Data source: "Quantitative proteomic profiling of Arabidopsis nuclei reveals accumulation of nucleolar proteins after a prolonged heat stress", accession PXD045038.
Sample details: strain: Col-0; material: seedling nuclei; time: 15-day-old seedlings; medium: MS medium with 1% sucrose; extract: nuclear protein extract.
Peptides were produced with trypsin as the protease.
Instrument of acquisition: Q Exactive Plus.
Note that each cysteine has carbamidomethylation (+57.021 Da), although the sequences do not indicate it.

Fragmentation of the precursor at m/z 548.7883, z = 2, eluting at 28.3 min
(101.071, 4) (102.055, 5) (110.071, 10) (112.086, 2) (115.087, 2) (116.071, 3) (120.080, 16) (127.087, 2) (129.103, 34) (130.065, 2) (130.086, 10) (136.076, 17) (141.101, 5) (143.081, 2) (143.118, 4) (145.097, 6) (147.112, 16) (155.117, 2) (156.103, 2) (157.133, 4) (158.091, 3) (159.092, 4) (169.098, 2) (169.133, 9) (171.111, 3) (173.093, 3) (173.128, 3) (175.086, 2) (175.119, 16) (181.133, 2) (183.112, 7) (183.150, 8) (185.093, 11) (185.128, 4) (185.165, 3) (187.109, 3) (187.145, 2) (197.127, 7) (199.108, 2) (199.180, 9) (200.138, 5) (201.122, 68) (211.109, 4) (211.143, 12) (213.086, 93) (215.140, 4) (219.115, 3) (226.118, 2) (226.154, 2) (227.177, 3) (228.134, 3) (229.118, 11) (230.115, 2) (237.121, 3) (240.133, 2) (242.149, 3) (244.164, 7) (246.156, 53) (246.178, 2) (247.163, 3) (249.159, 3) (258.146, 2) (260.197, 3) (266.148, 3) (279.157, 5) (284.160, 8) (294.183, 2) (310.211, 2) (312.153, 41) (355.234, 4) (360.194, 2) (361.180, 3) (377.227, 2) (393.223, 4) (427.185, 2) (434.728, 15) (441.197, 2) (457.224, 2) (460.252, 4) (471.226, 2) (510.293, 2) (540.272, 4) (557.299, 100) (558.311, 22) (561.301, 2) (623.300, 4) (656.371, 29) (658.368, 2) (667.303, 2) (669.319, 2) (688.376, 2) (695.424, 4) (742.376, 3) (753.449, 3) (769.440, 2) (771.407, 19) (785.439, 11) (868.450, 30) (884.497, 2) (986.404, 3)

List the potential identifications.
  DLPDVPVDAR 0.99

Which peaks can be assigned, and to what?
| m/z | ion |
|---|---|
| 175.12 | y1+ |
| 246.16 | y2+ |
| 361.18 | y3+ |
| 460.25 | y4+ |
| 557.30 | y5+ |
| 279.16 | y5++ |
| 656.37 | y6+ |
| 771.41 | y7+ |
| 868.45 | y8+ |
| 434.73 | y8++ |
| 229.12 | b2+ |
| 441.20 | b4+ |
| 540.27 | b5+ |
| 158.09 | y1-NH3+ |
| 211.11 | b2-H2O+ |
| 201.12 | a2+ |
| 169.13 | VP-CO internal |
| 183.15 | LP-CO internal |
| 185.09 | PD-CO internal |
| 197.13 | VP internal |
| 211.14 | LP internal |
| 213.09 | PD internal |
| 312.15 | PDV internal |
| 623.30 | PDVPVD internal |
| 112.09 | imm R-NH3 |

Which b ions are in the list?
b2, b4 and b5.

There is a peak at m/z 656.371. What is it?
The annotation at m/z 656.371 is y6+, which stands for the last 6 residues (VPVDAR), charge 1+.

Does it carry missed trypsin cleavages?
None were missed.

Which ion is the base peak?
mz=557.299; ion=y5+; description=the last 5 residues (PVDAR), charge 1+